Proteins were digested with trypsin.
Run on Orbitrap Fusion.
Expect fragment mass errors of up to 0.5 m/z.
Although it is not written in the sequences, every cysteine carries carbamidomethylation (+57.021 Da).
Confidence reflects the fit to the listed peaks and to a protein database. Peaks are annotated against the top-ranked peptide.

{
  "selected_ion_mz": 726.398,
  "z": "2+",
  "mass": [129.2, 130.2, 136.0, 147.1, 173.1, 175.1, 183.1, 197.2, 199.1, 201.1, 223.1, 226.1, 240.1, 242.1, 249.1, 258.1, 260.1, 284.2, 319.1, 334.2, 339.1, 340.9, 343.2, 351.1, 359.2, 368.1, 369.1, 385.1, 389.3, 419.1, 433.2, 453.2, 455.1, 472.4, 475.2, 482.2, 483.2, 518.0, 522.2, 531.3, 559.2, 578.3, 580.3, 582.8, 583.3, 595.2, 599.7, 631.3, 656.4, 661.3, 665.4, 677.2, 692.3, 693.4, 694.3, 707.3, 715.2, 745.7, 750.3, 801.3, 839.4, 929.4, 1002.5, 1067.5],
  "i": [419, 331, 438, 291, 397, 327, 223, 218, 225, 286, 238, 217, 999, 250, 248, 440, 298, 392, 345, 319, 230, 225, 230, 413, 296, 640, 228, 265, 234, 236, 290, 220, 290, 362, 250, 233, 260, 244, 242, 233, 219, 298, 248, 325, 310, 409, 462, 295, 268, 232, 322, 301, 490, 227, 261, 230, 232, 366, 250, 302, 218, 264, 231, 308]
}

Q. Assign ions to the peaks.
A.
  240.1 b2-18
  368.1 b3-18
  692.3 y6
  258.1 b2
  136.0 immonium Y
  129.2 y1-18
  595.2 b5-18
  472.4 y4
  260.1 y2
  359.2 y3
  147.1 y1
  242.1 y2-18
  482.2 b4-17
  693.4 y6 13C
  839.4 y7

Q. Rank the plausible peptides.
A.
  EQQLNFGYIVIK | 99%

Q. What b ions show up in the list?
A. b2.